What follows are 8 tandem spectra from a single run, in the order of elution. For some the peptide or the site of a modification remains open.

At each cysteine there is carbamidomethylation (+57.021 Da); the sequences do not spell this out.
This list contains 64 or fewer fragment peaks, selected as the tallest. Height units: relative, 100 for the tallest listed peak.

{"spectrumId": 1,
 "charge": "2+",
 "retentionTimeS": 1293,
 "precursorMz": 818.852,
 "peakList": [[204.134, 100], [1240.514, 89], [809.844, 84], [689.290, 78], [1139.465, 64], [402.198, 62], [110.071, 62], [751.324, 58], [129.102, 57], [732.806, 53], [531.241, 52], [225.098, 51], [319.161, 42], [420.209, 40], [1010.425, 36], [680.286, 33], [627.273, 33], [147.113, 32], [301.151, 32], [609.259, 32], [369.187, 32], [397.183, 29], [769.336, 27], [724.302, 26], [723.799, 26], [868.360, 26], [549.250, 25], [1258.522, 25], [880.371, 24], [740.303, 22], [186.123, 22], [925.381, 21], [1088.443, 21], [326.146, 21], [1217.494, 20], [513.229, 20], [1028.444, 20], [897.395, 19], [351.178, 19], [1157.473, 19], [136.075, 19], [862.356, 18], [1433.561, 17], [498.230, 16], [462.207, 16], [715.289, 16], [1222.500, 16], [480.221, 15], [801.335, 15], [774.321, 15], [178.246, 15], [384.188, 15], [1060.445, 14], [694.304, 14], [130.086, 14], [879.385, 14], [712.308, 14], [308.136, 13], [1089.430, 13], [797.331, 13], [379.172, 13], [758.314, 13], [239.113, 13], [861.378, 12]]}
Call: ATSHTEMQGYE[-18.0106]TDGK (0.35); alternatively ATSHTEMQGYET[-18.0106]DGK (0.10); alternatively ATSHTEMQGYETD[-18.0106]GK (0.10)
The peaks do not settle the modification site.
Peak labels (best match): [(110.071, "imm H"), (129.102, "y1-H2O"), (130.086, "y1-NH3"), (136.075, "imm Y"), (147.113, "y1"), (186.123, "y2-H2O"), (204.134, "y2"), (225.098, "SH internal"), (239.113, "HT internal"), (301.151, "y3-H2O"), (308.136, "TSH-H2O internal"), (319.161, "y3"), (326.146, "TSH internal"), (369.187, "a4"), (379.172, "b4-H2O"), (397.183, "b4"), (402.198, "y4-H2O"), (420.209, "y4"), (480.221, "b5-H2O"), (498.230, "b5"), (513.229, "y5-H2O"), (531.241, "y5"), (627.273, "b6"), (680.286, "y12-H2O(2+)"), (689.290, "y12(2+)"), (694.304, "y6"), (723.799, "y13-H2O(2+)"), (724.302, "y13-H2O(2+) iso1"), (732.806, "y13(2+)"), (740.303, "b7-H2O"), (751.324, "y7"), (758.314, "b7"), (774.321, "y14-H2O(2+)"), (809.844, "precursor-H2O(2+)"), (861.378, "y8-H2O"), (862.356, "y8-NH3"), (868.360, "b8-H2O"), (879.385, "y8"), (925.381, "b9-H2O"), (1010.425, "y9"), (1088.443, "b10-H2O"), (1089.430, "b10-NH3"), (1139.465, "y10"), (1217.494, "b11"), (1222.500, "y11-H2O"), (1240.514, "y11"), (1433.561, "b13")]

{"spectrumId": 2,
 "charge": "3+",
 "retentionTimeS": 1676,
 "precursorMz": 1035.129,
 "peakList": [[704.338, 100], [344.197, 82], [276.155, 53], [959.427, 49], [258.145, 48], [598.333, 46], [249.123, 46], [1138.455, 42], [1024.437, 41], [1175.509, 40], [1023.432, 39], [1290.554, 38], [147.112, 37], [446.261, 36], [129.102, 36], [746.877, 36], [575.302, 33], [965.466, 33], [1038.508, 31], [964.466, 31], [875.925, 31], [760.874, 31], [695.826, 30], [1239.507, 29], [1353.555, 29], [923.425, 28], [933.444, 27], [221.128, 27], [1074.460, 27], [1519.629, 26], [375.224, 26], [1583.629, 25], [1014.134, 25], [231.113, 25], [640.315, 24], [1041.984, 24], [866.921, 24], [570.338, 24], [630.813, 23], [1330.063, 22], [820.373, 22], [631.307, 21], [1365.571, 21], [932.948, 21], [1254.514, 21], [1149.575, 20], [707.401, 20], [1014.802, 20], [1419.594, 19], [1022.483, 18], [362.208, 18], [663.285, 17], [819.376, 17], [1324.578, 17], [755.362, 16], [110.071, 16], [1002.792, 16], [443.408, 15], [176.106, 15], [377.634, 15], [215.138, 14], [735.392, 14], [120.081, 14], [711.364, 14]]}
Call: FTIVHHNN[+0.9840]GKEEITENTDGM[+15.9949]DEEAVEK (0.90); alternatively FTIVHHN[+0.9840]NGKEEITENTDGM[+15.9949]DEEAVEK (0.10)
The peaks do not settle the modification site.
Calculated mass: 3102.3724 Da
Peak labels (best match): [(110.071, "imm H"), (120.081, "imm F"), (129.102, "y1-H2O"), (147.112, "y1"), (215.138, "TI internal"), (221.128, "a2"), (231.113, "b2-H2O"), (249.123, "b2"), (258.145, "y2-H2O"), (276.155, "y2"), (344.197, "b3-H2O"), (362.208, "b3"), (375.224, "y3"), (446.261, "y4"), (570.338, "a5"), (575.302, "y5"), (598.333, "b5"), (630.813, "b11-H2O(2+)"), (631.307, "b11-NH3(2+)"), (695.826, "b12-NH3(2+)"), (704.338, "y6"), (707.401, "a6"), (735.392, "b6"), (760.874, "b13(2+)"), (819.376, "y7"), (866.921, "b15-H2O(2+)"), (875.925, "b15(2+)"), (932.948, "b16(2+)"), (933.444, "b16(2+) iso1"), (959.427, "y9-CH4SO"), (964.466, "b8"), (965.466, "b8 iso1"), (1023.432, "y9"), (1024.437, "y9 iso1"), (1074.460, "y10-CH4SO"), (1138.455, "y10"), (1149.575, "b10"), (1175.509, "y11-CH4SO"), (1239.507, "y11"), (1353.555, "y12"), (1519.629, "y14-CH4SO"), (1583.629, "y14")]

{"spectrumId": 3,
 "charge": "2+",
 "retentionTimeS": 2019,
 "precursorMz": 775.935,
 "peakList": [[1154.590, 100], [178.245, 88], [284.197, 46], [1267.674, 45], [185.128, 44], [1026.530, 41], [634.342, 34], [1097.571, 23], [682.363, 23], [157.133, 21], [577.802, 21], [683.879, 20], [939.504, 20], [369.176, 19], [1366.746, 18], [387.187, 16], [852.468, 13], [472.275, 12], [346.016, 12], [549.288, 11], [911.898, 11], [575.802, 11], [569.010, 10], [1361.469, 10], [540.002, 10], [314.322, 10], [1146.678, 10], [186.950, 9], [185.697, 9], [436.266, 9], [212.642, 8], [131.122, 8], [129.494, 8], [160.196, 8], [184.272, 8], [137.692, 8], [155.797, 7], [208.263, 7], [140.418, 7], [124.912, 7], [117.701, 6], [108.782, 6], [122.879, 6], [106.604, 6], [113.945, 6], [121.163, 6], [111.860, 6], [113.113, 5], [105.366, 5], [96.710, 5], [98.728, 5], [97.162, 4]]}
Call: AIVIGASSGIGHE[+14.0157]VAR (0.80)
Peak labels: [(157.133, "a2"), (185.128, "b2"), (284.197, "b3"), (549.288, "y11(2+)"), (577.802, "y12(2+)"), (634.342, "y13(2+)"), (682.363, "y6"), (683.879, "y14(2+)"), (852.468, "y8"), (939.504, "y9"), (1026.530, "y10"), (1097.571, "y11"), (1154.590, "y12"), (1267.674, "y13"), (1366.746, "y14")]

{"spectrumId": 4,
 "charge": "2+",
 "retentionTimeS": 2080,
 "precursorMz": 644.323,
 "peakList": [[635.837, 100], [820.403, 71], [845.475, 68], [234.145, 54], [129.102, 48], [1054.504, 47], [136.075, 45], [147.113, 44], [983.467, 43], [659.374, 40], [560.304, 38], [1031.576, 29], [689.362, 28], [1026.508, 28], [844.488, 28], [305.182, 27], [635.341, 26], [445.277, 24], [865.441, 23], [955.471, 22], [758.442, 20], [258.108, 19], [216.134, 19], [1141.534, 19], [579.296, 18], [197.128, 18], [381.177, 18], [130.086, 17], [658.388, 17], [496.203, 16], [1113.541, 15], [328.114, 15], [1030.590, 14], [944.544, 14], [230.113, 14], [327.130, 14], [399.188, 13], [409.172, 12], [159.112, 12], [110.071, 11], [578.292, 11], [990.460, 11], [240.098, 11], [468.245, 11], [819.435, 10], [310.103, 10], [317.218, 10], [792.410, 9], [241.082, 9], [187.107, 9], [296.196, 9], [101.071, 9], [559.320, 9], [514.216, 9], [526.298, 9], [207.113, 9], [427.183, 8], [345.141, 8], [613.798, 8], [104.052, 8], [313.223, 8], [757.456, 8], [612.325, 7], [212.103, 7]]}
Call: [+42.0106]-RVEVYMYASK (0.70)
Peak labels: [(104.052, "imm M"), (129.102, "y1-H2O"), (130.086, "y1-NH3"), (136.075, "imm Y"), (147.113, "y1"), (216.134, "y2-H2O"), (234.145, "y2"), (305.182, "y3"), (468.245, "y4"), (526.298, "b4"), (689.362, "b5"), (792.410, "a6"), (820.403, "b6"), (955.471, "a7"), (983.467, "b7"), (990.460, "y8"), (1026.508, "a8"), (1054.504, "b8"), (1113.541, "a9"), (1141.534, "b9")]

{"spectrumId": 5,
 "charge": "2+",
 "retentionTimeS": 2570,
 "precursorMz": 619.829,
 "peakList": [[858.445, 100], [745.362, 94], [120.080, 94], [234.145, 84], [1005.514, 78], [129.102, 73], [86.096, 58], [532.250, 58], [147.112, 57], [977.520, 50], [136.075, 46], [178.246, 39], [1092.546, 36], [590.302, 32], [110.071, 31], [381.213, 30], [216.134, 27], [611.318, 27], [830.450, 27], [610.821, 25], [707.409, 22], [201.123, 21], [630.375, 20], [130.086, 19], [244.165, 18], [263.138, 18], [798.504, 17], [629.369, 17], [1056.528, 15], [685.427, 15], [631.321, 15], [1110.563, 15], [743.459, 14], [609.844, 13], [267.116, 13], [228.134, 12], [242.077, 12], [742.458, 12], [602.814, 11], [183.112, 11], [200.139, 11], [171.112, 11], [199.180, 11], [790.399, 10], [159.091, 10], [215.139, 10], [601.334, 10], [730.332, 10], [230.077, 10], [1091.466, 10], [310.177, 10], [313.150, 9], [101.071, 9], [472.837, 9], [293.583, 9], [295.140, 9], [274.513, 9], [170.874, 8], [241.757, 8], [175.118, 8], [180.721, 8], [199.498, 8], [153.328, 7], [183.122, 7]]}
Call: [+26.0157]-RSFDVNLFSK (0.85)
Calculated mass: 1237.6455 Da
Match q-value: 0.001
Peak labels: [(86.096, "imm L/I"), (120.080, "imm F"), (129.102, "y1-H2O"), (130.086, "y1-NH3"), (147.112, "y1"), (183.122, "b1"), (200.139, "NL-CO internal"), (216.134, "y2-H2O"), (228.134, "NL internal"), (234.145, "y2"), (381.213, "y3"), (532.250, "b4"), (610.821, "precursor-H2O(2+)"), (611.318, "precursor-NH3(2+)"), (631.321, "b5"), (707.409, "y6"), (745.362, "b6"), (830.450, "a7"), (858.445, "b7"), (977.520, "a8"), (1005.514, "b8"), (1056.528, "y9"), (1092.546, "b9")]

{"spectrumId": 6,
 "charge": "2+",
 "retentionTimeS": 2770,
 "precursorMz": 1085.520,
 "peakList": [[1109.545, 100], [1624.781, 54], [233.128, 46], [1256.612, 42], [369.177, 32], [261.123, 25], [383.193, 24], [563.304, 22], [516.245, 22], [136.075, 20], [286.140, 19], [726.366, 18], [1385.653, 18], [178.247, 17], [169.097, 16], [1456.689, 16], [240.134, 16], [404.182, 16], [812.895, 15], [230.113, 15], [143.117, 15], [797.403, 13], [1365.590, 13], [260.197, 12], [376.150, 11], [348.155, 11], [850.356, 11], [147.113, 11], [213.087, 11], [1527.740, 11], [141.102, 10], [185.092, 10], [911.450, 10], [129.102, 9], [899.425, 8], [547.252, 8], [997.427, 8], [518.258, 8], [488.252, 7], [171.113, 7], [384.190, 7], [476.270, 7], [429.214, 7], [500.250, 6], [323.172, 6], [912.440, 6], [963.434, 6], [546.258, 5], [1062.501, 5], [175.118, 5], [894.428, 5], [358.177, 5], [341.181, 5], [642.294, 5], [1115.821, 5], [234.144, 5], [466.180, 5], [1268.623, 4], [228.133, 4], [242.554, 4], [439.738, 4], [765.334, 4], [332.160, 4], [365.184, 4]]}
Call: GIDPYPAAEFPTNAYSTDIK (0.99)
Calculated mass: 2169.0266 Da
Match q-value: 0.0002
Peak labels: [(129.102, "y1-H2O"), (136.075, "imm Y"), (141.102, "PA-CO internal"), (143.117, "a2"), (147.113, "y1"), (169.097, "PA internal"), (171.113, "b2"), (185.092, "DP-CO internal"), (213.087, "DP internal"), (233.128, "PY-CO internal"), (240.134, "PAA internal"), (260.197, "y2"), (261.123, "PY internal"), (286.140, "b3"), (332.160, "YPA internal"), (348.155, "AEF internal"), (358.177, "PYP internal"), (365.184, "b4-H2O"), (369.177, "PAAE internal"), (376.150, "DPY internal"), (383.193, "b4"), (384.190, "PTNA internal"), (429.214, "PYPA internal"), (476.270, "y4"), (500.250, "PYPAA internal"), (516.245, "PAAEF internal"), (518.258, "a5"), (546.258, "b5"), (547.252, "PTNAY internal"), (563.304, "y5"), (726.366, "y6"), (797.403, "y7"), (812.895, "y15(2+)"), (894.428, "y16(2+)"), (911.450, "y8"), (1109.545, "y10"), (1256.612, "y11"), (1385.653, "y12"), (1456.689, "y13"), (1527.740, "y14"), (1624.781, "y15")]

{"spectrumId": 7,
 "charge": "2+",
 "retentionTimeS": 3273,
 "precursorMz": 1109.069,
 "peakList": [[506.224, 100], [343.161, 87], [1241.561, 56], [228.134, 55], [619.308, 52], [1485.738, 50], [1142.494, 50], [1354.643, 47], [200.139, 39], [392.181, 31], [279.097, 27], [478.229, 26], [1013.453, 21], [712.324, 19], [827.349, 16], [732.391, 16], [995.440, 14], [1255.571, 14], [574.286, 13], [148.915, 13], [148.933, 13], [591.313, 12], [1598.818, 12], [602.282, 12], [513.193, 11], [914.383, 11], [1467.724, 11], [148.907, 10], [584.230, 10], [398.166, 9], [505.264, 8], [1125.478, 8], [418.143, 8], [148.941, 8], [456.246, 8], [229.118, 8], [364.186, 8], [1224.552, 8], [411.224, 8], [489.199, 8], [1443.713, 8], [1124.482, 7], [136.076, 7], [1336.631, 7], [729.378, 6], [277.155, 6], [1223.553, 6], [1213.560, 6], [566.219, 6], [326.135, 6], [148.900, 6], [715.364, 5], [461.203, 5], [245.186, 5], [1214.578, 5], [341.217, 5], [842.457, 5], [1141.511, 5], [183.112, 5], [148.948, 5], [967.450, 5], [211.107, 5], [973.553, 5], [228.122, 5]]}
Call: NIDYIIPANDDAKDSVEVIL (0.90)
Calculated mass: 2216.1212 Da
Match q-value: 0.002
Peak labels: [(136.076, "imm Y"), (200.139, "a2"), (211.107, "b2-NH3"), (228.134, "b2"), (229.118, "ID internal"), (245.186, "y2"), (277.155, "YI internal"), (279.097, "DY internal"), (326.135, "b3-NH3"), (343.161, "b3"), (392.181, "IDY internal"), (398.166, "PAND internal"), (478.229, "a4"), (489.199, "b4-NH3"), (505.264, "IDYI internal"), (506.224, "b4"), (513.193, "PANDD internal"), (584.230, "PANDDA internal"), (591.313, "a5"), (602.282, "b5-NH3"), (619.308, "b5"), (715.364, "b6-NH3"), (732.391, "b6"), (973.553, "y9"), (1443.713, "b13"), (1467.724, "y14-H2O"), (1485.738, "y14"), (1598.818, "y15")]

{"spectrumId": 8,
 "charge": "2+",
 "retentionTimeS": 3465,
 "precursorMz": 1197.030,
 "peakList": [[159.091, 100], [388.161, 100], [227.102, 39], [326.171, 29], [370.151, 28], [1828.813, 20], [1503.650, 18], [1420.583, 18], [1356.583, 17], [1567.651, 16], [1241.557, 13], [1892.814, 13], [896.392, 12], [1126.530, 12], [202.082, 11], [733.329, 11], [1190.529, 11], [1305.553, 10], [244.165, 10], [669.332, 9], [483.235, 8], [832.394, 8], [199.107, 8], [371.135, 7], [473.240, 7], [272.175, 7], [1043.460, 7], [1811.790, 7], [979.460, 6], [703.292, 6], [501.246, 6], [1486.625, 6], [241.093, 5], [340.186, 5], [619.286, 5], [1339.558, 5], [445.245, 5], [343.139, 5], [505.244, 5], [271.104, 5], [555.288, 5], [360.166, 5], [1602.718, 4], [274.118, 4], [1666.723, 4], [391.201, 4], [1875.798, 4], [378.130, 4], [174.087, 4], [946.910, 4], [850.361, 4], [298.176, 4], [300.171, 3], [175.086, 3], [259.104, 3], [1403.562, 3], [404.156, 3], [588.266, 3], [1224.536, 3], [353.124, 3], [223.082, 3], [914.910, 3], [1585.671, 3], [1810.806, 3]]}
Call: NSWLPEVFN[+0.9840]DFFYNNNM[+15.9949]PK (0.99)
Calculated mass: 2392.0470 Da
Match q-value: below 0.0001
Peak labels: [(159.091, "imm W"), (174.087, "a2"), (199.107, "PE-CO internal"), (202.082, "b2"), (227.102, "PE internal"), (244.165, "y2"), (272.175, "WL-CO internal"), (274.118, "SW internal"), (300.171, "WL internal"), (326.171, "PEV internal"), (340.186, "LPE internal"), (360.166, "a3"), (370.151, "b3-H2O"), (371.135, "b3-NH3"), (378.130, "FN[+0.9840]D internal"), (388.161, "b3"), (391.201, "y3"), (473.240, "PEVF internal"), (483.235, "b4-H2O"), (501.246, "b4"), (505.244, "y4"), (555.288, "y5-CH4SO"), (588.266, "PEVFN[+0.9840] internal"), (619.286, "y5"), (669.332, "y6-CH4SO"), (703.292, "PEVFN[+0.9840]D internal"), (733.329, "y6"), (832.394, "y7-CH4SO"), (896.392, "y7"), (914.910, "y15-CH4SO(2+)"), (946.910, "y15(2+)"), (979.460, "y8-CH4SO"), (1043.460, "y8"), (1126.530, "y9-CH4SO"), (1190.529, "y9"), (1241.557, "y10-CH4SO"), (1305.553, "y10"), (1356.583, "y11-CH4SO"), (1403.562, "y11-NH3"), (1420.583, "y11"), (1503.650, "y12-CH4SO"), (1567.651, "y12"), (1602.718, "y13-CH4SO"), (1666.723, "y13"), (1828.813, "y15-CH4SO"), (1875.798, "y15-NH3"), (1892.814, "y15")]

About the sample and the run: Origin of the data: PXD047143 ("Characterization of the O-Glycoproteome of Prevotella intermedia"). The sample under study is from Prevotella intermedia ATCC 25611 = DSM 20706. Sample conditions: strain: ATCC 25611. The digest was prepared with trypsin. What were the spectra measured on? Orbitrap Fusion Lumos.